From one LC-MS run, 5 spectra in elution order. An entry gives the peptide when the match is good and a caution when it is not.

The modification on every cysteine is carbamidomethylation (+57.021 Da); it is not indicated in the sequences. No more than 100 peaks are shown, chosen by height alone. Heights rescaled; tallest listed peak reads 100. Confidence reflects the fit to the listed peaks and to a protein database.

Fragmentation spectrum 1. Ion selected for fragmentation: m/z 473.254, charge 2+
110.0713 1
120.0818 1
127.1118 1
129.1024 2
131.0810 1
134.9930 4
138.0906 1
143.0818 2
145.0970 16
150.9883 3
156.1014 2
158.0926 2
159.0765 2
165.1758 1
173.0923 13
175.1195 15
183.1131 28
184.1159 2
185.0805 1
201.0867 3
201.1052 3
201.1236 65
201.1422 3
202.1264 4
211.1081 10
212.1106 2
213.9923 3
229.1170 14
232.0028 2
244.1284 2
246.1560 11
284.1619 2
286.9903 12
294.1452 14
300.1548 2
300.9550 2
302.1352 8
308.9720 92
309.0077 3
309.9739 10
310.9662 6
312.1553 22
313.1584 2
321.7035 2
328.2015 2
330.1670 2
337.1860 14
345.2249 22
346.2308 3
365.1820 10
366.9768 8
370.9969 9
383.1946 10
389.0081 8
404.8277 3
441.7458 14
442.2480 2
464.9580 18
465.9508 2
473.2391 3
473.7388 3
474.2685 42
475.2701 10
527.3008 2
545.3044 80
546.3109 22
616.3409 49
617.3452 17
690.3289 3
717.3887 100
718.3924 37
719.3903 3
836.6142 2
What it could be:
1. EVTAAQ(deam)VAR (prob. 0.99)
Calculated mass: 944.4927 Da
Backbone bonds with an ion: 6 of 8
Residues the ladder does not order: E1-V2, A5-Q6
Peak annotations: 143.0818 int. AA; 145.0970 int. TA-CO; 158.0926 y1-NH3; 173.0923 int. TA; 175.1195 y1; 201.0867 int. AQ(deam); 201.1236 a2; 202.1264 a2 13C; 211.1081 b2-H2O; 212.1106 b2-H2O 13C; 229.1170 b2; 244.1284 int. TAA; 246.1560 y2; 300.1548 int. AQ(deam)V; 312.1553 b3-H2O; 313.1584 b3-H2O 13C; 328.2015 y3-NH3; 330.1670 b3; 345.2249 y3; 346.2308 y3 13C; 383.1946 b4-H2O; 545.3044 y5; 546.3109 y5 13C; 616.3409 y6; 617.3452 y6 13C; 717.3887 y7; 718.3924 y7 13C; 719.3903 y7 13C2

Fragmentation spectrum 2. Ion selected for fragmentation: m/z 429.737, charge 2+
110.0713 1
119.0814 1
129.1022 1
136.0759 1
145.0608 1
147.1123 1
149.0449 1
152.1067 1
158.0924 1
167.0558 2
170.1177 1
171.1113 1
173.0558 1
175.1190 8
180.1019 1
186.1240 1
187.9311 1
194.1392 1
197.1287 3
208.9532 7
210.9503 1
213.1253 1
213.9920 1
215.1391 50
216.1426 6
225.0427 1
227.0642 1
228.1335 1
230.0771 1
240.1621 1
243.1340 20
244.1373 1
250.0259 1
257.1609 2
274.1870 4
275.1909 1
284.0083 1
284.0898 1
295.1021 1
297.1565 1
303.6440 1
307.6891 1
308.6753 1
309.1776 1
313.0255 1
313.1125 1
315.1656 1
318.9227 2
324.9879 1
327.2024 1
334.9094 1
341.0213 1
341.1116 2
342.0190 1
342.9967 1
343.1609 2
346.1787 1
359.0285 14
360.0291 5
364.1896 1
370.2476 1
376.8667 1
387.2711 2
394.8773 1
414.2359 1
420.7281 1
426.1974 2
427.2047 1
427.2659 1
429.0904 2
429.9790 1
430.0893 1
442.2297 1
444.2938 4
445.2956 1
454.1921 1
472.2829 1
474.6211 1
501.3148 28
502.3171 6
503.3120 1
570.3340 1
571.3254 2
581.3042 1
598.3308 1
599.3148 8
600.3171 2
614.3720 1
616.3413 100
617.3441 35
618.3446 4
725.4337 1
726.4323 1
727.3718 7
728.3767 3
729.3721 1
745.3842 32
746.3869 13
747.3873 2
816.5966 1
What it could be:
1. LEN(deam)GGLVR (prob. 0.99)
Calculated mass: 857.4607 Da
Backbone bonds with an ion: 7 of 7
Residues the ladder does not order: none
Peak annotations: 145.0608 int. N(deam)G-CO; 158.0924 y1-NH3; 171.1113 int. GL; 173.0558 int. N(deam)G; 175.1190 y1; 215.1391 a2; 216.1426 a2 13C; 228.1335 int. GGL; 230.0771 int. N(deam)GG; 243.1340 b2; 244.1373 b2 13C; 257.1609 y2-NH3; 274.1870 y2; 275.1909 y2 13C; 308.6753 y6^2; 309.1776 y6^2 13C; 327.2024 int. GGLV; 343.1609 int. N(deam)GGL; 364.1896 y7-H2O^2; 370.2476 y3-NH3; 387.2711 y3; 420.7281 prec-H2O^2; 427.2659 y4-NH3; 444.2938 y4; 445.2956 y4 13C; 454.1921 b5-H2O; 501.3148 y5; 502.3171 y5 13C; 599.3148 y6-NH3; 600.3171 y6-NH3 13C; 616.3413 y6; 617.3441 y6 13C; 618.3446 y6 13C2; 727.3718 y7-H2O; 728.3767 y7-H2O 13C; 745.3842 y7; 746.3869 y7 13C; 747.3873 y7 13C2

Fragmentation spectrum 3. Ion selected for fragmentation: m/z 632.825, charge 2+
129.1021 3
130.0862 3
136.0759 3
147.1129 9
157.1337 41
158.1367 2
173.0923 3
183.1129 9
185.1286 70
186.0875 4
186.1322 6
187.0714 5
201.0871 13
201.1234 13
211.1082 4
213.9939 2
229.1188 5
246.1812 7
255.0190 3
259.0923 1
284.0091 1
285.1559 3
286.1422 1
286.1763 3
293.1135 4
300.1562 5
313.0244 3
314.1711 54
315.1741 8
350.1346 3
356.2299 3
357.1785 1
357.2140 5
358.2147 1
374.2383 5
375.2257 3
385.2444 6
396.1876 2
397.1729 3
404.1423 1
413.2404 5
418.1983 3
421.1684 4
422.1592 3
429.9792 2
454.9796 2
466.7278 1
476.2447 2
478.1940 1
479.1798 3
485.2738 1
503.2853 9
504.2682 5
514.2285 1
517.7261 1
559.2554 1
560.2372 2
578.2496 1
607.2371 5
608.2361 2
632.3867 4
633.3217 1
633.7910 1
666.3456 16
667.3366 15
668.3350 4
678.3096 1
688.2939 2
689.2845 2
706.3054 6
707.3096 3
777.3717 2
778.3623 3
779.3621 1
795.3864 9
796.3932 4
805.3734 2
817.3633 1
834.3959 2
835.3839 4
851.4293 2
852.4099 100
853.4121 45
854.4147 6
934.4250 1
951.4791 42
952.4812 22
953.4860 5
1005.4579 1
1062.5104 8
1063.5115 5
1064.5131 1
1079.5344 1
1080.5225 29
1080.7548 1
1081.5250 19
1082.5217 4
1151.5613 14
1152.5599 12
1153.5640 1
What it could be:
1. LAEVGQ(deam)YEQVK (prob. 0.98)
Calculated mass: 1263.6347 Da
Backbone bonds with an ion: 10 of 10
Residues the ladder does not order: none
Peak annotations: 129.1021 y1-H2O; 130.0862 y1-NH3; 136.0759 imm Y; 147.1129 y1; 157.1337 a2; 158.1367 a2 13C; 173.0923 int. AE-CO; 185.1286 b2; 186.1322 b2 13C; 187.0714 int. GQ(deam); 201.0871 int. AE; 201.1234 int. EV-CO; 211.1082 int. EV-H2O; 229.1188 int. EV; 246.1812 y2; 286.1422 int. EVG; 286.1763 a3; 293.1135 int. Q(deam)Y; 300.1562 int. AEV; 314.1711 b3; 315.1741 b3 13C; 350.1346 int. GQ(deam)Y; 356.2299 y3-H2O; 357.1785 int. EQV; 357.2140 y3-NH3; 358.2147 y3-NH3 13C; 374.2383 y3; 385.2444 a4; 404.1423 int. Q(deam)YE-H2O; 413.2404 b4; 418.1983 y7-NH3^2; 422.1592 int. Q(deam)YE; 476.2447 y8^2; 479.1798 int. GQ(deam)YE; 485.2738 y4-H2O; 503.2853 y4; 666.3456 y5; 777.3717 y6-H2O; 778.3623 y6-NH3; 779.3621 y6-NH3 13C; 795.3864 y6; 796.3932 y6 13C; 834.3959 y7-H2O; 835.3839 y7-NH3; 852.4099 y7; 853.4121 y7 13C; 854.4147 y7 13C2; 951.4791 y8; 952.4812 y8 13C; 953.4860 y8 13C2; 1062.5104 y9-H2O; 1063.5115 y9-H2O 13C; 1064.5131 y9-H2O 13C2; 1080.5225 y9; 1081.5250 y9 13C; 1082.5217 y9 13C2; 1151.5613 y10; 1152.5599 y10 13C; 1153.5640 y10 13C2

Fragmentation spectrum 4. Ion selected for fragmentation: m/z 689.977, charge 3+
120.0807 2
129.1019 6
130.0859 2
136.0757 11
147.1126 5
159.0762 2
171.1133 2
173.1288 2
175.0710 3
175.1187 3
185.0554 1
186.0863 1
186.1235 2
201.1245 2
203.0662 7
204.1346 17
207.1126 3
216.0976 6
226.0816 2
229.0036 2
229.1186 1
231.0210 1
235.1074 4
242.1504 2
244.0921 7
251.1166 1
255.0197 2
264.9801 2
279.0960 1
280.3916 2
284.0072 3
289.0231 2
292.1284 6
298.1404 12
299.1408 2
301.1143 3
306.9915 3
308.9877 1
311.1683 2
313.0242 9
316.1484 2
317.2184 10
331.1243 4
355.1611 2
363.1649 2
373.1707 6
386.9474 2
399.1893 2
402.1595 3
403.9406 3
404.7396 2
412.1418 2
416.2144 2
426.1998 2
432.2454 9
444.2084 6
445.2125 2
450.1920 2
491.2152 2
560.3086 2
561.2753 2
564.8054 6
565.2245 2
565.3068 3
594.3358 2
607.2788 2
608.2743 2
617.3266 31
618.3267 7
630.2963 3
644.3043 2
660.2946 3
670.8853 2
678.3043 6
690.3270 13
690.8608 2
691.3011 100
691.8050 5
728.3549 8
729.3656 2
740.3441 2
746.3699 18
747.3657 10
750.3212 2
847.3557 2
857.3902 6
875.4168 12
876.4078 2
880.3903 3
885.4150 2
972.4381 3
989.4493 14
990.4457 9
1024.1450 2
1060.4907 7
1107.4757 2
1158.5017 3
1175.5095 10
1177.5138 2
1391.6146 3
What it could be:
1. DSLGAYASQDANEQ(deam)GQDLGK (prob. 0.99)
Calculated mass: 2066.9029 Da
Backbone bonds with an ion: 17 of 19
Residues the ladder does not order: D1-S2, S8-Q9
Peak annotations: 129.1019 y1-H2O; 130.0859 y1-NH3; 136.0757 imm Y; 147.1126 y1; 159.0762 int. AS; 171.1133 int. LG; 173.1288 int. SL-CO; 175.0710 a2; 185.0554 b2-H2O; 186.0863 int. AN; 186.1235 y2-H2O; 201.1245 int. SL; 203.0662 b2; 204.1346 y2; 207.1126 int. AY-CO; 216.0976 int. SQ; 229.1186 int. DL; 235.1074 int. AY; 242.1504 int. LGA; 244.0921 int. QD; 292.1284 int. GAY; 298.1404 b3-H2O; 299.1408 b3-H2O 13C; 301.1143 int. DAN; 316.1484 b3; 317.2184 y3; 331.1243 int. SQD; 355.1611 b4-H2O; 363.1649 int. GAYA; 373.1707 b4; 402.1595 int. ASQD; 416.2144 a5; 426.1998 b5-H2O; 432.2454 y4; 444.2084 b5; 445.2125 b5 13C; 560.3086 y5; 607.2788 b6; 617.3266 y6; 618.3267 y6 13C; 660.2946 b7-H2O; 678.3043 b7; 728.3549 y7-H2O; 746.3699 y7; 857.3902 y8-H2O; 875.4168 y8; 972.4381 y9-NH3; 989.4493 y9; 990.4457 y9 13C; 1060.4907 y10; 1158.5017 y11-NH3; 1175.5095 y11

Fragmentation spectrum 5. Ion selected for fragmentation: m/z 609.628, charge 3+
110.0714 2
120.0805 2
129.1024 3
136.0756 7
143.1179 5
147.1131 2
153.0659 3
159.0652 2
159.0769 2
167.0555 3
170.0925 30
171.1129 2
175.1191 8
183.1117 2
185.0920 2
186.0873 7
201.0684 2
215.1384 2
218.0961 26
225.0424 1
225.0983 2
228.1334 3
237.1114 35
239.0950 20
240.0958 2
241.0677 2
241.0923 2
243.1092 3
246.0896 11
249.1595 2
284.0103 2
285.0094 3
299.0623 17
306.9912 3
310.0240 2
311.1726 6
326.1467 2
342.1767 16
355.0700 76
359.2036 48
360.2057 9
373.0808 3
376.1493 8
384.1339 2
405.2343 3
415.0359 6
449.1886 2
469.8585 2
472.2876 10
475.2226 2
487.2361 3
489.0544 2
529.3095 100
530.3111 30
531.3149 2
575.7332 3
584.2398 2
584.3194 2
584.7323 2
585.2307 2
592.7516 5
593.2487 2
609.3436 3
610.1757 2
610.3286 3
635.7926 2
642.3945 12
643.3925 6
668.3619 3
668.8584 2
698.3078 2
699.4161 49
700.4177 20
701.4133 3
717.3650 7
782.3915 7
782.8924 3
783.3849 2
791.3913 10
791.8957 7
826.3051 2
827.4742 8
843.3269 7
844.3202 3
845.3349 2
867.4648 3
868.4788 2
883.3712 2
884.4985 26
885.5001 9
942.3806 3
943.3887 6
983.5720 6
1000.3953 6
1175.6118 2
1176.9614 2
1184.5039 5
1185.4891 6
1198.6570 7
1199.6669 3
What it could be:
1. NMMN(deam)HSQVGQGIGIPSR (prob. 0.80)
2. NMMNHSQVGQGIGIPSR via the M+1 peak (prob. 0.15)
The 1 Da shift has two readings: isotope or deamidation.
Peak annotations, assuming the first: 110.0714 imm H; 143.1179 int. GI-CO; 171.1129 int. GI; 175.1191 y1; 185.0920 int. PS; 186.0873 int. GQ; 218.0961 a2; 225.0983 int. HS; 228.1334 y4-NH3^2; 243.1092 int. GQG; 246.0896 b2; 342.1767 y3-NH3; 359.2036 y3; 360.2057 y3 13C; 384.1339 int. MN(deam)H; 405.2343 y8-H2O^2; 472.2876 y4; 529.3095 y5; 530.3111 y5 13C; 531.3149 y5 13C2; 584.2398 b11-H2O^2; 584.7323 b11-NH3^2; 585.2307 b11-NH3^2 13C; 642.3945 y6; 643.3925 y6 13C; 668.3619 y13^2; 668.8584 y13^2 13C; 699.4161 y7; 700.4177 y7 13C; 717.3650 y14-NH3^2; 782.3915 y15-H2O^2; 782.8924 y15-H2O^2 13C; 791.3913 y15^2; 791.8957 y15^2 13C; 826.3051 b7-H2O; 827.4742 y8; 867.4648 y9-NH3; 884.4985 y9; 885.5001 y9 13C; 943.3887 b8; 983.5720 y10; 1000.3953 b9; 1185.4891 b11; 1198.6570 y12; 1199.6669 y12 13C

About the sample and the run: Sample origin: Homo sapiens. The peptides result from digestion with trypsin. Fragmentation = HCD.